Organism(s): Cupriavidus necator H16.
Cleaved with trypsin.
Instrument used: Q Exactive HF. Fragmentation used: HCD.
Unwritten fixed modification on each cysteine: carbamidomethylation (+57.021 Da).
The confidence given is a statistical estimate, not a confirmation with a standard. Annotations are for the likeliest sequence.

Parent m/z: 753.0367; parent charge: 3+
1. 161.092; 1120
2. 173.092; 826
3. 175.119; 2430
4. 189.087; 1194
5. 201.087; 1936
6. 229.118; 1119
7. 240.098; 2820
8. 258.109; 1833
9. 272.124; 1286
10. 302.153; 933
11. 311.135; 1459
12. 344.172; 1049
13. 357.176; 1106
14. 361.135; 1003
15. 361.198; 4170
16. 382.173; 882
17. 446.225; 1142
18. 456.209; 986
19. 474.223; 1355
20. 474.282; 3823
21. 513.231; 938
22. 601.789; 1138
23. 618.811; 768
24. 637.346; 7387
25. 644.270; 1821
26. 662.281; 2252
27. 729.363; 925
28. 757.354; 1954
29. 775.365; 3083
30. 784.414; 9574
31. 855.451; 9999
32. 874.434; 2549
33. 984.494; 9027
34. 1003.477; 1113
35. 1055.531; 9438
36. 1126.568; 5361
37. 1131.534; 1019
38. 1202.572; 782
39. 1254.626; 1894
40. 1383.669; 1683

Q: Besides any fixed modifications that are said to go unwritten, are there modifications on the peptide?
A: The answer is no.

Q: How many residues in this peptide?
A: 20 residues in total.

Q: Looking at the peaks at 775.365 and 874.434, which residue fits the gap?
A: Measured gap 99.069 versus residue mass 99.068: a match to valine (V).

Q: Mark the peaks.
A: {"175.119": "y1+", "361.198": "y2+", "474.282": "y3+", "637.346": "y4+", "784.414": "y5+", "855.451": "y6+", "984.494": "y7+", "1055.531": "y8+", "1126.568": "y9+", "1254.626": "y10+", "1383.669": "y11+", "189.087": "b2+", "361.135": "b4+", "474.223": "b5+", "662.281": "b7+", "775.365": "b8+", "874.434": "b9+", "1003.477": "b10+", "1131.534": "b11+", "1202.572": "b12+", "344.172": "y2-NH3+", "618.811": "y10-H2O++", "456.209": "b5-H2O+", "513.231": "b6-H2O+", "644.270": "b7-H2O+", "757.354": "b8-H2O+", "161.092": "a2+", "446.225": "a5+", "173.092": "internal AE-CO", "201.087": "internal AE", "229.118": "internal VE", "240.098": "internal EQ-H2O", "258.109": "internal EQ", "272.124": "internal AAE", "302.153": "internal LGM", "357.176": "internal VEQ"}

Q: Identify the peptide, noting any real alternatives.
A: TSDGLGMLVEQAAEAFYIWR
Assignment confidence: almost certain, 99%
Not ruled out: none

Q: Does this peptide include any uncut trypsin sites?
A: Missed sites: 0.

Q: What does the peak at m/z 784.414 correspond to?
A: The signal at m/z 784.414 corresponds to y5+, namely the last 5 residues (FYIWR), charge 1+.

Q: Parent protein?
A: Shikimate dehydrogenase (NADP(+)) (aroE, Q0K6Y5), residues 253 to 272.

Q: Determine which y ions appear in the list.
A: y1, y2, y3, y4, y5, y6, y7, y8, y9, y10 and y11.